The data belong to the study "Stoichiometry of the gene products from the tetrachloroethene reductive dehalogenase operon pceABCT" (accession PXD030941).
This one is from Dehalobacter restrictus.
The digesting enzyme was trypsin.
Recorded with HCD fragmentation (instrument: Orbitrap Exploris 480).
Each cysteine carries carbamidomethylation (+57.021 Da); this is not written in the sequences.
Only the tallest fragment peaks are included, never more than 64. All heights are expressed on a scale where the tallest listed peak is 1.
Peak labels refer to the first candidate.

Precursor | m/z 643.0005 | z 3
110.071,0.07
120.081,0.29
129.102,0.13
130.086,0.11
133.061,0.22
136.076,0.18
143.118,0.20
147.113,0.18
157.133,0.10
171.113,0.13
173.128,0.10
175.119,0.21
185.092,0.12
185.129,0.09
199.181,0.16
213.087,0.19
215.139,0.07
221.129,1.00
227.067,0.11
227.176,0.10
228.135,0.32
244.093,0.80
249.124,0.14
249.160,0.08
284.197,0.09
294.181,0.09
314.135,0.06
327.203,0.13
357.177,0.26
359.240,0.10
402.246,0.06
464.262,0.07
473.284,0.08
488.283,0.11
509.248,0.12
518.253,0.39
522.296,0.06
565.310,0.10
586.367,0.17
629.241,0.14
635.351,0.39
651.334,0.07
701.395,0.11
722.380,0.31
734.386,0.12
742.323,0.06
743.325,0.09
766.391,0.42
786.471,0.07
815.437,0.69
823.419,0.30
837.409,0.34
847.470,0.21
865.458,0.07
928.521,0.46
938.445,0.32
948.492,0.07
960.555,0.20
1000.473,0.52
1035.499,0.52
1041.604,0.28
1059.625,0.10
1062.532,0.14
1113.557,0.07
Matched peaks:
175.119: y(1)
359.240: y(3)
488.283: y(4)
635.351: y(5)
766.391: y(6)
865.458: y(7)
185.129: b(2)
327.203: b(4)
464.262: b(5)
948.492: b(10)
1062.532: b(11)
157.133: a(2)
110.071: immonium H
120.081: immonium F
Top candidate: LAAAHIENAGNVMFEALR
ID confidence: confident
Molecular formula: C84H135N25O25S
Error: +0.8 ppm
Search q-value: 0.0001
Protein: FCD domain-containing protein (GQ588_01130, A0A857DFT6)
Protein positions: 202-219
Species: Dehalobacter restrictus
Neutral mass: 1925.980 Da
Order not shown by the fragments: L1-A2, I6-G10, A16-L17
Apparently also in the isolation window: TFPDTAEDLFK, charge 2, m/z 642.31; its peaks: y(1) 147.113, b(2) 249.124, y(2) 294.181, y(4) 522.296, y(5) 651.334, y(7) 823.419, y(8) 938.445, y(9) 1035.499